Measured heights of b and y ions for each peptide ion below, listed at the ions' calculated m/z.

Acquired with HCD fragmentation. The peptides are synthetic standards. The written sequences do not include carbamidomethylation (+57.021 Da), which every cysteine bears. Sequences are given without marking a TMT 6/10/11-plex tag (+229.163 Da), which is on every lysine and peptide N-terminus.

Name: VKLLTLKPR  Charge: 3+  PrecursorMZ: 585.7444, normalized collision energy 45
175.119 100 y1
272.172 55 y2
329.239 61 b1
343.752 50 b2++
400.294 38 b3++
456.836 33 b4++
507.360 33 b5++
563.902 12 b6++
629.430 18 y3
686.497 30 b2
713.997 26 y8++
742.514 23 y4
843.561 39 y5
912.665 22 b4
956.645 30 y6
1069.729 34 y7
1126.796 13 b6
1426.987 20 y8

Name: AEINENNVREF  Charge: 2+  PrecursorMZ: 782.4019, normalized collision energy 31
166.086 4 y1
295.129 3 y2
301.207 46 b1
430.250 100 b2
451.230 17 y3
543.334 50 b3
550.298 19 y4
635.341 96 b9++
657.377 54 b4
664.341 19 y5
699.862 55 b10++
778.384 74 y6
786.419 87 b5
900.462 44 b6
907.427 25 y7
1014.505 71 b7
1021.470 64 y8
1113.574 32 b8
1134.554 68 y9
1263.596 59 y10

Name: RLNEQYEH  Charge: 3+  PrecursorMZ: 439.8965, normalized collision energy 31
156.077 100 y1
193.639 2 b1++
285.119 5 y2
307.203 1 b3++
371.724 13 b4++
435.753 55 b5++
448.183 4 y3
517.285 33 b6++
581.806 69 b7++
742.441 2 b4
870.500 7 b5
1033.563 2 b6

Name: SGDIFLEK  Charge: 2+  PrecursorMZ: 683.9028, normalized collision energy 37
317.202 16 b1
374.224 6 b2
376.276 48 y1
489.251 100 b3
505.318 24 y2
602.335 25 b4
618.402 19 y3
749.403 28 b5
765.471 20 y4
862.487 17 b6
878.555 25 y5
991.530 16 b7
1050.603 7 y7

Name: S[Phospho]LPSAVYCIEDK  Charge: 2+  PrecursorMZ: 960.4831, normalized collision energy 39
376.276 100 y1
397.169 32 b1
491.303 24 y2
510.253 2 b2
620.345 23 y3
694.337 1 b4
733.429 13 y4
765.375 1 b5
864.443 2 b6
893.460 16 y5
1027.506 1 b7
1056.523 23 y6
1155.592 7 y7
1226.629 3 y8
1313.661 3 y9
1410.714 14 y10

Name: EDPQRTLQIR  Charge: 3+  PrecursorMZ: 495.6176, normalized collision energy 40
175.119 29 y1
288.203 4 y2
359.213 19 b1
393.751 2 y6++
416.262 6 y3
428.230 3 b5++
457.780 2 y7++
474.240 100 b2
478.754 3 b6++
506.307 90 y8++
529.346 8 y4
535.296 4 b7++
563.820 1 y9++
571.292 2 b3
599.325 7 b8++
630.393 16 y5
655.867 1 b9++
699.351 2 b4